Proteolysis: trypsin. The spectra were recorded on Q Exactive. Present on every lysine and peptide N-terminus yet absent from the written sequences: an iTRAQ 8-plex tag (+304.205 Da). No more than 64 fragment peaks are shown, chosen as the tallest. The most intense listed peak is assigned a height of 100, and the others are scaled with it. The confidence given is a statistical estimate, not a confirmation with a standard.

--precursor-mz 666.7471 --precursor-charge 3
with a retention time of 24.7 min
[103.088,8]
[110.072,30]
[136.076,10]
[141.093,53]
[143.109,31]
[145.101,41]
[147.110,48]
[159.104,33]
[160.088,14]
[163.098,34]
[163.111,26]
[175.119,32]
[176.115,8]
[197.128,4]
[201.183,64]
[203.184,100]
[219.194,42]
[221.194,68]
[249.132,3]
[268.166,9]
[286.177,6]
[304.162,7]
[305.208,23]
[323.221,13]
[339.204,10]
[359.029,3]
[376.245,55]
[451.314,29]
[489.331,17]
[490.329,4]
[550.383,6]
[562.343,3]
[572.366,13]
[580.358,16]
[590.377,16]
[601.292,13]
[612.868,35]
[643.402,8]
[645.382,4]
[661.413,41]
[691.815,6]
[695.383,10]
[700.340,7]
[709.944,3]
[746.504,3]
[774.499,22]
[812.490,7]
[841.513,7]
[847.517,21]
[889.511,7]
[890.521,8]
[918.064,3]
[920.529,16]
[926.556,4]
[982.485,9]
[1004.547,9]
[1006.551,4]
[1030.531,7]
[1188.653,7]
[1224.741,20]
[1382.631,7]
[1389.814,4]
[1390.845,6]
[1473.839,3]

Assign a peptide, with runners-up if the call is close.
ALTAIPKDEK
Est. probability: 99%

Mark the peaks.
305.208 tag ion; 376.245 b1; 451.314 y1; 489.331 b2; 562.343 y2-H2O; 572.366 b3-H2O; 580.358 y2; 590.377 b3; 612.868 y5 2+; 643.402 b4-H2O; 645.382 internal-PKD; 661.413 b4; 695.383 y3; 709.944 b8 2+; 746.504 a5; 774.499 b5; 1224.741 y5; 1390.845 y7-H2O

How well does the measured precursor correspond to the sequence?
Calc. m/z 666.7502, error -4.7 ppm.

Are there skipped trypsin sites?
Count: 1. Location: after K7.

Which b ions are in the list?
b1, b2, b3, b4, b5 and b8.

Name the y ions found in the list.
y1, y2, y3 and y5.